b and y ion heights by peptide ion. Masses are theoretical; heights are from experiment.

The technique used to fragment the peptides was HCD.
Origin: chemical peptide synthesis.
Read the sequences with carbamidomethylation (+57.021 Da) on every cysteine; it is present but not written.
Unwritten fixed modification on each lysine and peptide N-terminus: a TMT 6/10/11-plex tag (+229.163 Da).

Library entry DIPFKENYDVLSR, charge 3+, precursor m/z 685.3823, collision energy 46
[175.12, 28.0] "y1"|[262.15, 10.0] "y2"|[345.20, 100.0] "b1"|[375.24, 6.0] "y3"|[458.28, 28.0] "b2"|[474.30, 39.0] "y4"|[530.33, 7.0] "b5++"|[555.33, 4.0] "b3"|[589.33, 4.0] "y5"|[594.86, 5.0] "b6++"|
[651.88, 6.0] "b7++"|[702.40, 5.0] "b4"|[752.39, 3.0] "y6"|[790.92, 10.0] "b9++"|[798.93, 3.0] "y11++"|[866.44, 6.0] "y7"|[995.48, 4.0] "y8"

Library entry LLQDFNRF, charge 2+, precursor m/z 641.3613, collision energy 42
[166.09, 3.0] "y1"|[322.19, 10.0] "y2"|[343.25, 83.0] "b1"|[436.23, 65.0] "y3"|[456.34, 50.0] "b2"|[583.30, 70.0] "y4"|[584.40, 21.0] "b3"|[698.33, 7.0] "y5"|[699.42, 100.0] "b4"|[826.38, 10.0] "y6"|
[846.49, 12.0] "b5"|[939.47, 20.0] "y7"|[960.54, 8.0] "b6"

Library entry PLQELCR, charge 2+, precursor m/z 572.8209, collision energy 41
[175.12, 100.0] "y1"|[327.22, 6.0] "b1"|[335.15, 16.0] "y2"|[440.31, 54.0] "b2"|[448.23, 43.0] "y3"|[568.37, 60.0] "b3"|[577.28, 10.0] "y4"|[697.41, 93.0] "b4"|[705.33, 14.0] "y5"|[810.49, 19.0] "b5"|
[818.42, 13.0] "y6"

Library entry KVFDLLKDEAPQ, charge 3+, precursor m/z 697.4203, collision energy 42
[147.08, 39.0] "y1"|[244.13, 100.0] "y2"|[294.22, 16.0] "b1++"|[315.17, 5.0] "y3"|[343.75, 11.0] "b2++"|[417.29, 9.0] "b3++"|[444.21, 1.0] "y4"|[474.80, 97.0] "b4++"|[531.34, 16.0] "b5++"|[587.43, 14.0] "b1"|
[587.88, 7.0] "b6++"|[686.50, 6.0] "b2"|[766.51, 4.0] "b7++"|[824.03, 28.0] "b8++"|[833.56, 5.0] "b3"|[888.55, 14.0] "b9++"|[916.49, 4.0] "y6"|[924.07, 3.0] "b10++"|[948.59, 22.0] "b4"|[1029.58, 2.0] "y7"|
[1061.68, 8.0] "b5"|[1142.66, 2.0] "y8"|[1174.76, 5.0] "b6"

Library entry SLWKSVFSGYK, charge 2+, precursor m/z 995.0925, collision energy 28
[317.20, 32.0] "b1"|[376.28, 100.0] "y1"|[430.29, 49.0] "b2"|[530.83, 4.0] "b5++"|[539.34, 26.0] "y2"|[580.37, 5.0] "b6++"|[596.36, 48.0] "y3"|[616.37, 42.0] "b3"|[653.90, 9.0] "b7++"|[683.39, 59.0] "y4"|
[687.41, 28.0] "y8++"|[697.42, 5.0] "b8++"|[725.93, 11.0] "b9++"|[780.45, 42.0] "y9++"|[807.46, 19.0] "b10++"|[830.46, 80.0] "y5"|[836.99, 37.0] "y10++"|[929.53, 30.0] "y6"|[973.62, 71.0] "b4"|[1016.56, 100.0] "y7"|
[1060.66, 50.0] "b5"|[1159.72, 51.0] "b6"|[1306.79, 47.0] "b7"|[1373.82, 44.0] "y8"|[1393.82, 34.0] "b8"|[1450.85, 26.0] "b9"|[1559.90, 28.0] "y9"|[1613.91, 32.0] "b10"|[1672.98, 13.0] "y10"

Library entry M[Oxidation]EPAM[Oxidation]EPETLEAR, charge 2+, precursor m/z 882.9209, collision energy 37
[175.12, 48.0] "y1"|[246.16, 100.0] "y2"|[375.20, 7.0] "y3"|[377.21, 24.0] "b1"|[488.28, 12.0] "y4"|[506.25, 31.0] "b2"|[589.33, 39.0] "y5"|[603.30, 2.0] "b3"|[630.30, 3.0] "y11++"|[674.34, 9.0] "b4"|
[718.37, 4.0] "y6"|[815.43, 97.0] "y7"|[944.47, 18.0] "y8"|[950.42, 11.0] "b6"|[1091.50, 3.0] "y9"|[1162.54, 2.0] "y10"|[1176.51, 1.0] "b8"|[1259.59, 17.0] "y11"|[1388.64, 3.0] "y12"

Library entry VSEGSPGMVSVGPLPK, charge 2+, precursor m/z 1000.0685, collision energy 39
[329.24, 18.0] "b1"|[376.28, 8.0] "y1"|[416.27, 9.0] "b2"|[473.33, 100.0] "y2"|[545.31, 12.0] "b3"|[586.41, 2.0] "y3"|[602.33, 11.0] "b4"|[683.47, 9.0] "y4"|[689.37, 22.0] "b5"|[740.49, 20.0] "y5"|
[839.56, 3.0] "y6"|[843.44, 8.0] "b7"|[926.59, 7.0] "y7"|[974.48, 11.0] "b8"|[1025.66, 2.0] "y8"|[1073.55, 7.0] "b9"|[1160.58, 8.0] "b10"|[1259.65, 4.0] "b11"|[1310.77, 4.0] "y11"|[1316.67, 5.0] "b12"|
[1526.81, 1.0] "b14"